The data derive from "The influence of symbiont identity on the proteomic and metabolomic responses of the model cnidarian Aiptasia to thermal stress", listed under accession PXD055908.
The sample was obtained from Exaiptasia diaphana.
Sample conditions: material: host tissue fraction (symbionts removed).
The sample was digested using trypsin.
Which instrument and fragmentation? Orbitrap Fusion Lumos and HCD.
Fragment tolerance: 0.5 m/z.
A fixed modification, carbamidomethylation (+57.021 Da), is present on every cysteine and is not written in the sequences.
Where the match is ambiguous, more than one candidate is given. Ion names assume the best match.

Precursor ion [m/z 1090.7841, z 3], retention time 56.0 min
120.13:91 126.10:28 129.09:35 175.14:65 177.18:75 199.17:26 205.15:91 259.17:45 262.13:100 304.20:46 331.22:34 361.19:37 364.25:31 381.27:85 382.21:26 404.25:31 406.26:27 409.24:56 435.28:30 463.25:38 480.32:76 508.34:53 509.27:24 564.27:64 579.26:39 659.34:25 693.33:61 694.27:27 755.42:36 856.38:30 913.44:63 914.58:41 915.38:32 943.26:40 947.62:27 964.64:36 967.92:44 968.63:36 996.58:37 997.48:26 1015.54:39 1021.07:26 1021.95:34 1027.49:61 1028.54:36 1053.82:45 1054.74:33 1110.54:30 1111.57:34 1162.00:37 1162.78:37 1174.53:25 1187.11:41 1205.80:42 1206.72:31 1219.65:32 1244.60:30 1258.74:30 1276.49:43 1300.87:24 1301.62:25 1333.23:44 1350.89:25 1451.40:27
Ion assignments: y1 +R 175.14; y3 +ND 404.25; y4 +C 564.27; y5 +E 693.33; y6 +Y 856.38; y7 +G 913.44; y8 +N 1027.49; y9 +M(+15.99) 1174.53; y16++ 996.58; y17++ +D 1053.82; y18++ +D 1111.57; b2 +GF 205.15; b3 +G 262.13; b4 +F 409.24; b5 +V 508.34; a2 177.18; imm F 120.13; b5 isotope 509.27; y5 isotope 694.27; y7 isotope 914.58; y8 isotope 1028.54
Putative IDs:
- GFGFVVLNSQDDVKDACDEM(+15.99)NGYECNDR - very strong
Calculated monoisotopic mass: 3269.3336 Da
Matched intensity: 42%
Protein match: RRM domain-containing protein (A0A913XN93)
Precursor neutral mass: 3269.330 Da
Residues whose order the peaks leave open: G1-F2, V6-Q10, V13-E19, N26-D27